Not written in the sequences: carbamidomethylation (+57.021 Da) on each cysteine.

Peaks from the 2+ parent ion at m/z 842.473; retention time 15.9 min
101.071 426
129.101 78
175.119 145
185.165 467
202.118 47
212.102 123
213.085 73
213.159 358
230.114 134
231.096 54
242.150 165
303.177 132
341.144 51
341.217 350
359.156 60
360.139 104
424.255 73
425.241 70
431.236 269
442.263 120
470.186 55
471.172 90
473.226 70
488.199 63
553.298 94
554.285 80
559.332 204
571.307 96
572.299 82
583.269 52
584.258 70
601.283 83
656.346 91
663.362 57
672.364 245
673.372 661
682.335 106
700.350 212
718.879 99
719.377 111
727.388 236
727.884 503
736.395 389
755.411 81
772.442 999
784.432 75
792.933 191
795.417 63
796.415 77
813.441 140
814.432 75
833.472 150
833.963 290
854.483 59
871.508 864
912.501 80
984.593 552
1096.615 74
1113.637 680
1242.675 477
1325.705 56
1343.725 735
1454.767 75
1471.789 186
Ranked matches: {"VLQTEELVVNKQQR": "99%"}
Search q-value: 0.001 | Source protein: Semenogelin-2 (SEMG2, Q02383) | Residues: 195-208 | Species: Homo sapiens | Neutral mass: 1682.931 Da | Order not fixed by the main ion series: none
Matched peaks:
imm. Q 101.071
y1 175.119
a2 185.165
internal QT-CO 202.118
internal QT-H2O 212.102
internal TE-H2O 213.085
b2 213.159
internal QT 230.114
internal TE 231.096
internal LQ 242.150
y2 303.177
internal QTE-H2O 341.144
b3 341.217
internal QTE 359.156
internal TEE 360.139
b4-H2O 424.255
b4-NH3 425.241
y3 431.236
b4 442.263
internal TEEL 473.226
internal QTEE 488.199
b5-H2O 553.298
b5-NH3 554.285
y4 559.332
b5 571.307
y5-NH3 656.346
y11-H2O++ 663.362
y11++ 672.364
y5 673.372
b6-H2O 682.335
b6 700.350
y12-H2O++ 727.388
y12-NH3++ 727.884
y12++ 736.395
b13++ 755.411
y6 772.442
y13-NH3++ 784.432
y13++ 792.933
b7-H2O 795.417
b7-NH3 796.415
b7 813.441
prec-H2O++ 833.472
prec-NH3++ 833.963
y7-NH3 854.483
y7 871.508
b8 912.501
y8 984.593
y9-NH3 1096.615
y9 1113.637
y10 1242.675
y11-H2O 1325.705
y11 1343.725
y12-NH3 1454.767
y12 1471.789

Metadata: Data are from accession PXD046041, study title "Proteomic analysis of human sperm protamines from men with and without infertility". Material from Homo sapiens was analysed. Sample details: material: sperm; extract: acid-extracted protamines, gel bands of protamine 1 and 2. The digestion used chymotrypsin. What were the spectra measured on? Orbitrap Fusion Lumos.